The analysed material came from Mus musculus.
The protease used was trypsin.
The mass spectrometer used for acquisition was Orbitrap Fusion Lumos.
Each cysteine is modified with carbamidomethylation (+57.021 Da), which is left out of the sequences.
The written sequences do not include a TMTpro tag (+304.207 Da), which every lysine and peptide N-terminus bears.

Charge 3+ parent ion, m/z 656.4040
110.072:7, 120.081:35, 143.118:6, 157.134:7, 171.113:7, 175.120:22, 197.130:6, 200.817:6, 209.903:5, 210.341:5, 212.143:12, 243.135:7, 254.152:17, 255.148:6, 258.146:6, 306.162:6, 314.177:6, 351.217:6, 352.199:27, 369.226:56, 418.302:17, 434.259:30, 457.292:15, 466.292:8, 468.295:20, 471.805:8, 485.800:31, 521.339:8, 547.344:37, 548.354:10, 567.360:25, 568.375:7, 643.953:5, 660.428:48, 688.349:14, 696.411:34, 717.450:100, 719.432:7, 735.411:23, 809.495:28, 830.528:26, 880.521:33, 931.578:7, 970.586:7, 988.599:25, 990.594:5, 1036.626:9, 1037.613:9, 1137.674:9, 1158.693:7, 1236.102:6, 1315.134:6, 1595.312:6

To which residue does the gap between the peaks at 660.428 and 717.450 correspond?
The distance between the peaks is 57.022, which fits the residue mass of glycine (G), 57.021.

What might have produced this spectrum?
#1 EILGLTGVALEVVPPR (near certain)

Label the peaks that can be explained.
175.120 [y1], 369.226 [y3], 468.295 [y4], 567.360 [y5], 696.411 [y6], 809.495 [y7], 880.521 [y8], 1036.626 [y10], 1137.674 [y11], 434.259 [b1], 547.344 [b2], 660.428 [b3], 717.450 [b4], 830.528 [b5], 931.578 [b6], 988.599 [b7], 1158.693 [b9], 255.148 [y2-17], 351.217 [y3-18], 352.199 [y3-17], 970.586 [b7-18], 143.118 [int(LG-28)], 171.113 [int(LG)], 197.130 [int(VP)], 243.135 [int(LE)], 258.146 [int(TGV)]